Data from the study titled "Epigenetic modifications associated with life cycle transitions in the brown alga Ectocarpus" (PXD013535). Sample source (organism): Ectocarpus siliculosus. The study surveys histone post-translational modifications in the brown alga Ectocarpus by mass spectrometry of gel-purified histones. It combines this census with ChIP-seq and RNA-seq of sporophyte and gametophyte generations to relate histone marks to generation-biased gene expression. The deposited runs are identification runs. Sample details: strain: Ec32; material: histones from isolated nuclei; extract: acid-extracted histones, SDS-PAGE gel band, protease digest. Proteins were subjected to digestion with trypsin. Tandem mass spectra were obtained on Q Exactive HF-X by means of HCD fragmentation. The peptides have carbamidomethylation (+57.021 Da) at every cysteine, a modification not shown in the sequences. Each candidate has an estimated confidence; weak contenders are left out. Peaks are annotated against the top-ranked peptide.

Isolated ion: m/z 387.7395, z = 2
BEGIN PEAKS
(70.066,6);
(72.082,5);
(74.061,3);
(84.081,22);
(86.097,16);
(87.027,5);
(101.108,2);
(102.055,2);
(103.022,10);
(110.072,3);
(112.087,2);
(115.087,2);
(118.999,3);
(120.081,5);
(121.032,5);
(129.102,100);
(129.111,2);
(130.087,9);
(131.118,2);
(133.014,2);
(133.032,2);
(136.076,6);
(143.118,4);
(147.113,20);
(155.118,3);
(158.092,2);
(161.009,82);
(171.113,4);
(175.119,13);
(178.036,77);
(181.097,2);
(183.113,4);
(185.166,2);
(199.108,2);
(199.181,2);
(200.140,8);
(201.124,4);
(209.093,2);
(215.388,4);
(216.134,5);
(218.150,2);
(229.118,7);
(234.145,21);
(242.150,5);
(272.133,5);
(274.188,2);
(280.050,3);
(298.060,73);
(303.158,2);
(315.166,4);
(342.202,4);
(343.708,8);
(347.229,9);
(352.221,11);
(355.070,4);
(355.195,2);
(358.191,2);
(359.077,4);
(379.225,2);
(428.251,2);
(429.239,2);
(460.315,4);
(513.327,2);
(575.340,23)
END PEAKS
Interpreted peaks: 147.113 -> y1 +K, 234.145 -> y2 +S, 347.229 -> y3 +L, 460.315 -> y4 +L, 575.340 -> y5 +D, 352.221 -> y6(2+) +K, 200.140 -> b2 +AK, 315.166 -> b3 +D, 428.251 -> b4 +L, 129.102 -> y1-H2O, 130.087 -> y1-NH3, 216.134 -> y2-H2O, 343.708 -> y6-NH3(2+), 183.113 -> b2-NH3, 379.225 -> p-NH3(2+), 342.202 -> int(DLL), 84.081 -> Imm-K-NH3, 86.097 -> Imm-L/I, 101.108 -> Imm-K
Plausible peptides:
* AKDLLSK	more likely than not
* AKDILSK	less likely
I/L variants: identical fragment masses.
Neutral mass: 773.464 Da